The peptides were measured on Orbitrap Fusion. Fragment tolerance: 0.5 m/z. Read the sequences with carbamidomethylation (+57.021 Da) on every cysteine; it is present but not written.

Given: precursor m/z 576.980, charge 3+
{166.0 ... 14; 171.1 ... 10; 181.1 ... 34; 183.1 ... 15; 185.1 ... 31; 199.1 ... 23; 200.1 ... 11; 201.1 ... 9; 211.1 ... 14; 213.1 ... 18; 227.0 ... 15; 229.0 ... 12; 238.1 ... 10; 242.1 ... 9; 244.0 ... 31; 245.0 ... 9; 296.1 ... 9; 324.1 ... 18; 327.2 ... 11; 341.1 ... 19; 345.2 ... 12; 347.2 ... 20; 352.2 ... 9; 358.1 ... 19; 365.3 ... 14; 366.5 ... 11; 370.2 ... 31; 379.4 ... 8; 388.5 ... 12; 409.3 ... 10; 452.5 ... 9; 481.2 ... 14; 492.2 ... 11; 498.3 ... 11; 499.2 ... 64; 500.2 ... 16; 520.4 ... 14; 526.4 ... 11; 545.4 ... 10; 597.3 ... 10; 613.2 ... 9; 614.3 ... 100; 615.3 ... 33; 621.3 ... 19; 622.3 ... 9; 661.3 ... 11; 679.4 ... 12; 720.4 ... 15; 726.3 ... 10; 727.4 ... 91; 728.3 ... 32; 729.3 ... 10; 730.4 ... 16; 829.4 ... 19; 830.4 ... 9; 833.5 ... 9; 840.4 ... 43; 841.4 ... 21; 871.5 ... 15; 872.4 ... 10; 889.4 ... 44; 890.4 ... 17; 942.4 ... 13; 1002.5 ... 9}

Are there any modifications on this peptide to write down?
Yes, it has a heavy SILAC label on K4 and a heavy SILAC label on R15.

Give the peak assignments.
ion	m/z
y1	185.1
b2-NH3	227.0
y2	242.1
b2	244.0
b3	345.2
y3-H2O	352.2
y3	370.2
b4	481.2
y4	499.2
y4 M+1	500.2
y5-NH3	597.3
y5	614.3
y5 M+1	615.3
b6-H2O	661.3
b6	679.4
y6	727.4
y6 M+1	728.3
y7	840.4
y7 M+1	841.4
b8-H2O	871.5
b8-H2O M+1	872.4
b8	889.4
b8 M+1	890.4
b9	1002.5

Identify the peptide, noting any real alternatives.
DQTK(+8)PTPLILDEQGR(+10) (almost certain, 99%)

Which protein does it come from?
U4/U6 small nuclear ribonucleoprotein Prp3 (PRPF3, O43395), residues 249 to 263.

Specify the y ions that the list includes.
y1, y2, y3, y4, y5, y6 and y7.